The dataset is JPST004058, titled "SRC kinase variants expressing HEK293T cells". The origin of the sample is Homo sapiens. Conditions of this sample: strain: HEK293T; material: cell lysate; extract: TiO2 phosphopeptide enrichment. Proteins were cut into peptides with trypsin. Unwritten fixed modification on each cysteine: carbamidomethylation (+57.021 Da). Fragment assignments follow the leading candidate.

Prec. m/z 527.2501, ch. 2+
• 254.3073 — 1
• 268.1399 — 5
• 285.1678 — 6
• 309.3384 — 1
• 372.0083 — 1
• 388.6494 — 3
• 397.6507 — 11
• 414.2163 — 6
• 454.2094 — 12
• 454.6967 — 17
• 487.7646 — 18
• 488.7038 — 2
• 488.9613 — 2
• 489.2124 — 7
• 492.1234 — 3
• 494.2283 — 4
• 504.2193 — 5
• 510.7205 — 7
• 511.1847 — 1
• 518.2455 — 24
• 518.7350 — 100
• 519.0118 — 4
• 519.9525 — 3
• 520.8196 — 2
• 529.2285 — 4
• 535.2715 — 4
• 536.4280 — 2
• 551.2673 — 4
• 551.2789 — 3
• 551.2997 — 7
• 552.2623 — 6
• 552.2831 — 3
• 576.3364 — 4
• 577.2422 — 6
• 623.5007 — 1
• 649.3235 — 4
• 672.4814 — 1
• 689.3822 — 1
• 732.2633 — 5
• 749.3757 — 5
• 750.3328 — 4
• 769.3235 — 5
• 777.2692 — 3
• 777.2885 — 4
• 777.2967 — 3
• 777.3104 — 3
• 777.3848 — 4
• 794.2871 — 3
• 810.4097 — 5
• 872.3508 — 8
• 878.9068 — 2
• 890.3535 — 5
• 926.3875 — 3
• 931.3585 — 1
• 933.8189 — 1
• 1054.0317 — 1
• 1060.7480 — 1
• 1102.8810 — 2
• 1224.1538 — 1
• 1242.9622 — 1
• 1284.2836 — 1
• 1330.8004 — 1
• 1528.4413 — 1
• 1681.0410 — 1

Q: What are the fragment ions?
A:
mz,ion
769.3235,y5
285.1678,b2
414.2163,b3
551.2673,b4
794.2871,b5
397.6507,b5 2+
454.2094,y6-H2O 2+
454.6967,y6-NH3 2+
268.1399,b2-NH3
777.2692,b5-NH3
388.6494,b5-H2O 2+
890.3535,b6-NH3
518.2455,precursor-H2O 2+
518.7350,precursor-NH3 2+

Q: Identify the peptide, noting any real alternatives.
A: QREHY(ph)LK
Match confidence: probable

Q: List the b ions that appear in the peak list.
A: b2, b3, b4 and b5.

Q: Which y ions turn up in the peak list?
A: y5.